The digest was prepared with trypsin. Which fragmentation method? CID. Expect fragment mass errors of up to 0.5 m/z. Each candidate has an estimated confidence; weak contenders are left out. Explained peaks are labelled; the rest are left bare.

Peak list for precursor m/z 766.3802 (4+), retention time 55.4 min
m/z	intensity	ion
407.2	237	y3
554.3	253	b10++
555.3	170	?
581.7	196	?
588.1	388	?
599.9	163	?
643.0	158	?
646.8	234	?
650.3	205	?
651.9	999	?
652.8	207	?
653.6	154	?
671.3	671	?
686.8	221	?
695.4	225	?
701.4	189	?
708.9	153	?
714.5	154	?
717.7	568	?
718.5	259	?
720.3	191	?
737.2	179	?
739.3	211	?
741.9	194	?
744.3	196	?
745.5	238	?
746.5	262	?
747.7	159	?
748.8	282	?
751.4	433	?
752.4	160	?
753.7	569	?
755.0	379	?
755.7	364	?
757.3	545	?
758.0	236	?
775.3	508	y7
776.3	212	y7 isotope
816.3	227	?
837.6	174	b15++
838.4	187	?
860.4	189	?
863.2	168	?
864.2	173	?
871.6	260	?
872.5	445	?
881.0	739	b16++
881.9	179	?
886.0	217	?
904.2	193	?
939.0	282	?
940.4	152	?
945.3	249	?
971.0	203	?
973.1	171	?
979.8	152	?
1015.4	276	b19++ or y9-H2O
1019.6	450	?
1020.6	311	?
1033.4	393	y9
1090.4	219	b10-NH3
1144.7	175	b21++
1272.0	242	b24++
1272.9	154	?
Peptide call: QTPEEPPKEAPPEDQSPTAEEPTGIFLK (confidence 90%)
Elemental formula: C135H208N32O49; Calculated mass: 3061.4768 Da; Mass error: +4.9 ppm; Cleavages seen: 7 of 27; Measured neutral mass: 3061.492 Da